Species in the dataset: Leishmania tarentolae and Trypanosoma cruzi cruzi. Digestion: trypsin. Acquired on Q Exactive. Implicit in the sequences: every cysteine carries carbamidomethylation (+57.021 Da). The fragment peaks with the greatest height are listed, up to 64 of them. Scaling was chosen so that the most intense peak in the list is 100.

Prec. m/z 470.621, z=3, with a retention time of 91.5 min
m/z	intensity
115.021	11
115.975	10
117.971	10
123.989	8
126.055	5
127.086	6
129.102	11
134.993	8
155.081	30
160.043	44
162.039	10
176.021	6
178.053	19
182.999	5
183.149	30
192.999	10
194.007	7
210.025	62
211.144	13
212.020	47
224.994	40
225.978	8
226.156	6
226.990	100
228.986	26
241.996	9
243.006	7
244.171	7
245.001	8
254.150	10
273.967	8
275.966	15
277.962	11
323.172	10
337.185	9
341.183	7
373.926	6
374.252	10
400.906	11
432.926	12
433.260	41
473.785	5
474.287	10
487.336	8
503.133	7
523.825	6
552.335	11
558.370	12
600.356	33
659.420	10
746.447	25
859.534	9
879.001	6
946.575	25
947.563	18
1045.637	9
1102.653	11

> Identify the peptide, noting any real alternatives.
LPPGVSLSTALKAR
Reliability: 99%

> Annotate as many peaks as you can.
- 374.252: y3 +KAR
- 487.336: y4 +L
- 244.171: y4^2
- 558.370: y5 +A
- 659.420: y6 +T
- 746.447: y7 +S
- 859.534: y8 +L
- 946.575: y9 +S
- 473.785: y9^2
- 1045.637: y10 +V
- 1102.653: y11 +G
- 600.356: y12^2 +P
- 432.926: y13^3 +P
- 211.144: b2 +LP
- 183.149: a2
- 254.150: PGV internal
- 341.183: PGVS internal